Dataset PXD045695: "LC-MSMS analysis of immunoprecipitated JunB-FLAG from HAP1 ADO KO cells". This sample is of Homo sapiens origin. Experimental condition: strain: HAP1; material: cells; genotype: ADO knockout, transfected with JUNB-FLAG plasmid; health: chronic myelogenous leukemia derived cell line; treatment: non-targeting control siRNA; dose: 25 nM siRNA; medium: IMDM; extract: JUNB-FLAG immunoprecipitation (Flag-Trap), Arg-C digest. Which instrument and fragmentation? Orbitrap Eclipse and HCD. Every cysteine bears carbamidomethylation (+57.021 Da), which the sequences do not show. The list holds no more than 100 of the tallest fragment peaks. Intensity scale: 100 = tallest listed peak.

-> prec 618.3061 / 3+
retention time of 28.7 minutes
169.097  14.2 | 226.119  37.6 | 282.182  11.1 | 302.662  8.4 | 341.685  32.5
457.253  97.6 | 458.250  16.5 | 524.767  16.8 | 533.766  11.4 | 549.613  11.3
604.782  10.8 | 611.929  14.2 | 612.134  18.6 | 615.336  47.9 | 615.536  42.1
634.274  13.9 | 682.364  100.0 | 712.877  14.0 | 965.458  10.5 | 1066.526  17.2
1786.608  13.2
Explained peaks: 457.253 is y5, 682.364 is y7, 341.685 is y7^2+, 1066.526 is y11, 533.766 is y11^2+, 524.767 is y11-H2O^2+, 169.097 is internal-PA, 226.119 is internal-PQ, 282.182 is internal-PAI
Top hit: TSPAIESTPEGTPQPAGGR
Est. probability: 0.60
Close rivals: -
Precursor neutral mass: 1851.896 Da